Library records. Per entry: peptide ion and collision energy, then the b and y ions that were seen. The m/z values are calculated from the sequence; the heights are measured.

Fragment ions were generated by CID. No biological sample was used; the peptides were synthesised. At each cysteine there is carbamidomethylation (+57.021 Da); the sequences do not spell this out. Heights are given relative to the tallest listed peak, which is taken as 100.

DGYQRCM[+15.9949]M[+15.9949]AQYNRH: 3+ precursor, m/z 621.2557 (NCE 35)
295.146	6	y4^2
312.178	4	y2
336.119	8	b3
359.175	4	y5^2
390.658	4	b6^2
394.694	6	y6^2
426.221	27	y3
464.178	8	b4
468.211	8	y7^2
537.694	15	b8^2
541.729	6	y8^2
573.212	40	b9^2
589.284	100	y4
637.242	15	b10^2
699.795	31	y10^2
717.343	58	y5
718.773	23	b11^2
763.824	67	y11^2
780.309	8	b6
788.380	31	y6
845.356	15	y12^2
853.845	60	b13^2
927.345	8	b7
935.415	6	y7
1074.380	2	b8
1145.417	4	b9

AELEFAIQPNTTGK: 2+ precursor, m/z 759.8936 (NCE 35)
305.182	3	y3
314.171	2	b3
373.196	1	y7^2
406.230	2	y4
429.738	1	y8^2
443.214	7	b4
520.273	2	y5
538.790	2	y10^2
590.282	10	b5
603.312	4	y11^2
617.325	100	y6
659.854	15	y12^2
661.319	32	b6
724.375	10	y13^2
745.384	53	y7
774.403	36	b7
858.468	28	y8
902.462	52	b8
929.505	21	y9
999.515	2	b9
1076.573	17	y10
1113.557	3	b10
1205.616	4	y11
1214.605	4	b11
1315.653	4	b12
1372.674	13	b13

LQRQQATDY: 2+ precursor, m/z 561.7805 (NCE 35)
182.081	8	y1
242.150	7	b2
297.108	28	y2
363.206	5	b6^2
398.251	27	b3
413.730	6	b7^2
441.209	2	y7^2
469.193	10	y4
471.244	100	b8^2
505.239	2	y8^2
526.310	11	b4
597.251	4	y5
654.368	31	b5
725.405	39	b6
826.453	35	b7
881.411	17	y7
941.480	7	b8

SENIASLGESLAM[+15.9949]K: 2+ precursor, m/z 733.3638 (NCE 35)
217.082	2	b2
294.148	5	y2
331.125	10	b3
365.185	13	y3
444.209	13	b4
478.269	15	y4
515.246	15	b5
565.301	25	y5
568.305	1	y11^2
602.278	8	b6
625.326	11	y12^2
694.344	16	y6
715.362	32	b7
751.365	100	y7
772.384	5	b8
864.450	28	y8
901.426	12	b9
951.482	69	y9
988.458	10	b10
1022.519	74	y10
1101.542	7	b11
1135.603	7	y11
1172.579	5	b12
1249.646	3	y12
1319.615	8	b13

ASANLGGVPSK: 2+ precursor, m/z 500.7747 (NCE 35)
159.076	2	b2
234.145	3	y2
331.198	100	y3
344.156	5	b4
386.222	3	y8^2
421.740	15	y9^2
430.266	6	y4
457.241	27	b5
465.256	5	y10^2
487.287	13	y5
514.262	3	b6
544.309	81	y6
657.393	13	y7
670.352	28	b8
767.405	1	b9
771.436	12	y8
842.473	11	y9
854.437	2	b10

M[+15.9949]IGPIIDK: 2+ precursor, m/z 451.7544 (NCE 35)
147.113	2	y1
261.127	22	b2
262.140	11	y2
318.148	8	b3
375.224	7	y3
528.285	4	b5
585.361	17	y5
641.369	8	b6
642.382	100	y6
755.466	4	y7
756.396	5	b7

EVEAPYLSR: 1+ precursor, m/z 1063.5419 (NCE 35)
358.161	1	b3
375.235	1	y3
635.351	10	y5
689.314	8	b6
706.388	100	y6
802.398	3	b7
835.431	2	y7
889.430	1	b8
934.499	29	y8

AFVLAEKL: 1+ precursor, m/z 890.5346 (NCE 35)
260.197	4	y2
318.181	16	b3
389.239	30	y3
431.265	18	b4
460.277	16	y4
502.302	46	b5
573.361	25	y5
631.345	100	b6
672.429	14	y6
759.440	20	b7
819.497	9	y7

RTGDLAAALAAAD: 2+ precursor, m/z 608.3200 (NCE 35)
205.082	3	y2
276.119	4	y3
347.156	5	y4
378.704	1	b8^2
435.246	8	b9^2
460.240	5	y5
470.764	35	b10^2
506.283	89	b11^2
531.277	4	y6
541.801	100	b12^2
543.289	3	b5
614.326	4	b6
685.363	7	b7
756.400	9	b8
786.436	1	y9
869.484	14	b9
940.521	13	b10
1011.558	9	b11

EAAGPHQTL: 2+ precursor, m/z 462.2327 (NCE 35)
132.102	6	y1
201.087	18	b2
233.150	21	y2
272.124	6	b3
326.674	71	y6^2
361.208	6	y3
362.193	100	y7^2
396.685	32	b8^2
397.711	3	y8^2
426.198	3	b5
498.267	3	y4
595.320	29	y5
652.341	65	y6
691.316	6	b7
723.378	38	y7
792.363	9	b8

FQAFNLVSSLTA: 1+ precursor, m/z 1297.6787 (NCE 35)
577.319	1	y6
690.403	4	y7
721.367	10	b6
804.446	7	y8
820.435	36	b7
907.467	19	b8
951.515	7	y9
994.499	16	b9
1022.552	7	y10
1107.583	100	b10
1150.610	5	y11
1208.631	91	b11

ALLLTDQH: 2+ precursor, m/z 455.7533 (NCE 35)
156.077	1	y1
185.128	44	b2
284.135	6	y2
298.213	61	b3
363.693	57	y6^2
399.162	26	y3
411.297	45	b4
420.235	4	y7^2
500.210	100	y4
512.344	16	b5
613.294	95	y5
627.371	7	b6
726.378	98	y6